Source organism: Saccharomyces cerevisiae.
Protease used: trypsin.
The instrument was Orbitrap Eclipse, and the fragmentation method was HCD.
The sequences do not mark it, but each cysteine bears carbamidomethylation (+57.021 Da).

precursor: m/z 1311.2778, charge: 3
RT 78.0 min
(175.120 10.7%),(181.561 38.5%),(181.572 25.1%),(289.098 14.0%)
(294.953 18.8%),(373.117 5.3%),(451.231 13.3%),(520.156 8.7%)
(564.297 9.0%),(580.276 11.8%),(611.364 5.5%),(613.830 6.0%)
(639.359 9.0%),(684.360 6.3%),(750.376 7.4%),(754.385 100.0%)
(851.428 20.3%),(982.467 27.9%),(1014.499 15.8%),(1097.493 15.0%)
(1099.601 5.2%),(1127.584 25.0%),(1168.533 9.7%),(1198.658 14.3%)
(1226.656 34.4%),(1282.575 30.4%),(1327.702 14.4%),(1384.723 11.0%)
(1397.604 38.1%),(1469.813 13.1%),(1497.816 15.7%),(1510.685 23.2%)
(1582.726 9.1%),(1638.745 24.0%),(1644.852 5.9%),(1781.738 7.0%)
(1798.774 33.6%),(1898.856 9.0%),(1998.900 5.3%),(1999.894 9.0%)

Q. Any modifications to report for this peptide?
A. Yes, it has oxidation on M15 and acetylation on K30.

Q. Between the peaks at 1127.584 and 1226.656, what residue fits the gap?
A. The gap is 99.072, which matches valine (V), residue mass 99.068.

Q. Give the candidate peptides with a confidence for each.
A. RPASNIDPYLVTGIM(+15.99)CETVCGAIDNADMTK(+42.01)EFER
How sure: near certain

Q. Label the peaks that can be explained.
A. 754.385: b7 | 1397.604: y11 | 1226.656: b11 | 1798.774: y15 | 1282.575: y10 | 982.467: y7 | 1127.584: b10 | 1638.745: y14 | 1510.685: y12 | 1014.499: b9 | 1497.816: b14 | 1097.493: y8 | 1327.702: b12 | 1198.658: a11 | 289.098: internal CGA | 451.231: y3 | 1469.813: a14 | 580.276: y4 | 1384.723: b13 | 175.120: y1 | 1168.533: y9 | 1582.726: b29-H2O^2+ | 639.359: b6 | 1999.894: y17 13C | 564.297: b10^2+ | 750.376: y5 | 1781.738: y15-NH3 | 613.830: b11^2+ | 1644.852: b15 | 611.364: a6 | 1998.900: y17